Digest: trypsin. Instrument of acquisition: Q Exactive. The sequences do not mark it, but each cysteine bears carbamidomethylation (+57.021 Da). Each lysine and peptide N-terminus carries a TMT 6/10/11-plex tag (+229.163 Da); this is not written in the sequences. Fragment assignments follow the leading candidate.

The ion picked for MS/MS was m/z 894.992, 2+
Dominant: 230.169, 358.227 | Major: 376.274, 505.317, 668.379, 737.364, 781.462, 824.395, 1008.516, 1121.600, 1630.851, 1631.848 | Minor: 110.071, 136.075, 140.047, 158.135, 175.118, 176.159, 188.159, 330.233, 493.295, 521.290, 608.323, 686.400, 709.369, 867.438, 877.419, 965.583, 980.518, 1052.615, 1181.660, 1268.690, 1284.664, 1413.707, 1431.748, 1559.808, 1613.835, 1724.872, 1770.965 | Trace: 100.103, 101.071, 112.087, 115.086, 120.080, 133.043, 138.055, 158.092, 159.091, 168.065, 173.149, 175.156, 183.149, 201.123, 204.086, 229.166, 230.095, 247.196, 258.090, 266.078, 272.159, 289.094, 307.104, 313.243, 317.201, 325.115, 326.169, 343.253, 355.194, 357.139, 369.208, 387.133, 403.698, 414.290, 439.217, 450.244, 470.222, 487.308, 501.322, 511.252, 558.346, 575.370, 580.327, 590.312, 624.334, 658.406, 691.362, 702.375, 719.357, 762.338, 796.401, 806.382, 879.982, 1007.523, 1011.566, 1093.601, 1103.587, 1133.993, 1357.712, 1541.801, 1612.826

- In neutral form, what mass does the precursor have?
  1787.969 Da, where the mass equals 2 times (m/z − 1.00728).

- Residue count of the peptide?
  The peptide is 11 residues long.

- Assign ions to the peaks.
  101.071 = Imm-Q; 136.075 = Imm-Y; 230.169 = tag ion; 272.159 = SAL internal; 330.233 = a1; 358.227 = b1; 376.274 = y1; 487.308 = y2-H2O; 493.295 = a2; 505.317 = y2; 521.290 = b2; 580.327 = a3; 590.312 = b3-H2O; 608.323 = b3; 668.379 = y3; 709.369 = a4; 719.357 = b4-H2O; 737.364 = b4; 781.462 = y4; 796.401 = a5; 806.382 = b5-H2O; 824.395 = b5; 877.419 = b6-H2O; 965.583 = y6; 980.518 = a7; 1008.516 = b7; 1052.615 = y7; 1093.601 = a8; 1103.587 = b8-H2O; 1121.600 = b8; 1181.660 = y8; 1268.690 = y9; 1284.664 = b9; 1413.707 = b10; 1431.748 = y10

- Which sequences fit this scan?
  QYSESALLYEK
Match probability: 99%

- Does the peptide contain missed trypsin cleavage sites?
  Missed sites: 0.